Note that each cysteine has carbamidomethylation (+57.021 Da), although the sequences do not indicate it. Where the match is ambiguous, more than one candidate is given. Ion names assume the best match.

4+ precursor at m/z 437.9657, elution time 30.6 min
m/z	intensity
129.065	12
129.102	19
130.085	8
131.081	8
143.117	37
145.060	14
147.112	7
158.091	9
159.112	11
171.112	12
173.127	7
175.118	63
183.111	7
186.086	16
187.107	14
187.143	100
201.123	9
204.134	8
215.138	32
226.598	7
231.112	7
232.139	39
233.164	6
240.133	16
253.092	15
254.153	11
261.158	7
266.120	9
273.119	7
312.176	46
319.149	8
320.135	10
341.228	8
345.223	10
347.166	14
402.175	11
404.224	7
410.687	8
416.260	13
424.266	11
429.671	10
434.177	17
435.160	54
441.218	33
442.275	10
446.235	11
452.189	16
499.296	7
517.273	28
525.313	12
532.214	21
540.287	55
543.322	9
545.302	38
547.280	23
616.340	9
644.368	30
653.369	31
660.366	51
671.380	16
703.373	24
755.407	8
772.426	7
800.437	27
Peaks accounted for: 158.091 y1-NH3 | 175.118 y1 | 226.598 b4++ | 266.120 b5-H2O++ | 273.119 internal SGQ | 312.176 y2 | 319.149 b3-H2O | 320.135 b3-NH3 | 402.175 b9-H2O++ | 434.177 b4-H2O | 435.160 b4-NH3 | 441.218 y3 | 446.235 internal GQFL | 452.189 b4 | 532.214 b5-NH3 | 540.287 y4 | 653.369 y5 | 800.437 y6
Putative IDs:
* QAHDPAGSGQFLVEHR 90%
Theoretical neutral mass: 1747.8390 Da
Error: -3.0 ppm
Matched intensity: 36%
Protein: histidine kinase (NITMOv2_0173, A0A0K2G6N9)
Organism: Nitrospira moscoviensis
Observed mass: 1747.834 Da
Order not shown by the fragments: Q1-D4, P5-Q10
Probable co-eluting peptide: RALTTQVEQLR/3 at m/z 438.92, with 341.228 b3 | 416.260 y3 | 442.275 b4 | 543.322 b5 | 545.302 y4 | 644.368 y5 | 671.380 b6 | 772.426 y6

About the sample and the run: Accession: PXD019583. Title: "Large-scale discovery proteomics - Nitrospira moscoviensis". The sample was sourced from Nitrospira moscoviensis. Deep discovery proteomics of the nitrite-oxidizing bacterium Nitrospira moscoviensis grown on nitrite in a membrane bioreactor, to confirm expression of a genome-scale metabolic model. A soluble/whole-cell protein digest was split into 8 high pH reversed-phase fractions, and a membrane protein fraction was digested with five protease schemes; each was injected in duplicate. The sample: run type: fraction series; strain: M-1; genome: NZ_CP011801.1; material: cells; medium: NOB mineral salts medium with nitrite; setting: membrane bioreactor, steady state; extract: soluble protein fraction, high pH reversed-phase fractionated; fraction: high pH fraction 3. The peptides result from digestion with trypsin. Instrument of acquisition: Q Exactive.